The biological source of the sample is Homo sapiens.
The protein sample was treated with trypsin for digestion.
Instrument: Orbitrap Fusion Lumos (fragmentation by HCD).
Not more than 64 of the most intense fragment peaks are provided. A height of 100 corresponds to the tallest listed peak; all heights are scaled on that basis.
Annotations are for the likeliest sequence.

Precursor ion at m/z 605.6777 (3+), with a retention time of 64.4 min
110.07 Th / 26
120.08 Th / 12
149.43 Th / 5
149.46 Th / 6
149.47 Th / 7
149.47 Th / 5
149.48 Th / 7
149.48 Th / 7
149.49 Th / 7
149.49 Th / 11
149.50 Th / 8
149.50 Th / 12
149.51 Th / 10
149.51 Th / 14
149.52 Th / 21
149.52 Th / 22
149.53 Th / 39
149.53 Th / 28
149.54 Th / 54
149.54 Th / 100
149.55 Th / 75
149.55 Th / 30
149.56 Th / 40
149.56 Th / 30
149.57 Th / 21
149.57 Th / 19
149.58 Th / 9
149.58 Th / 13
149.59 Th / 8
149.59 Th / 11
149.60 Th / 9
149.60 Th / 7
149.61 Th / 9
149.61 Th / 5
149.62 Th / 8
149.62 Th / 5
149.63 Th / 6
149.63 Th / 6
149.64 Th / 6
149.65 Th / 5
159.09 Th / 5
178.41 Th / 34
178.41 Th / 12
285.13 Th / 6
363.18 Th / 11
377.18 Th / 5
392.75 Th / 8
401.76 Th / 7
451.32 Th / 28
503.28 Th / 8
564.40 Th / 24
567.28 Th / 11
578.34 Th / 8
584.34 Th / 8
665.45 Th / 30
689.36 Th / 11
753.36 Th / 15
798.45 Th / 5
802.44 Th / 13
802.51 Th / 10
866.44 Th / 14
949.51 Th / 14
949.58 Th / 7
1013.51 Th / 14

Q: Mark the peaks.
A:
* 451.32 = y1 +K[+304.2071]
* 564.40 = y2 +I
* 665.45 = y3 +T
* 802.51 = y4 +H
* 401.76 = y4++
* 949.58 = y5 +F
* 567.28 = b2 +[+304.2071]-M[+15.9949]D
* 753.36 = b3 +W
* 866.44 = b4 +I
* 1013.51 = b5 +F
* 392.75 = y4-H2O++
* 503.28 = b2-CH4SO
* 689.36 = b3-CH4SO
* 802.44 = b4-CH4SO
* 949.51 = b5-CH4SO
* 584.34 = p-CH4SO+++
* 110.07 = imm(H)
* 120.08 = imm(F)
* 159.09 = imm(W)

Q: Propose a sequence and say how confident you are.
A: [+304.2071]-M[+15.9949]DWIFHTIK[+304.2071]
Match confidence: high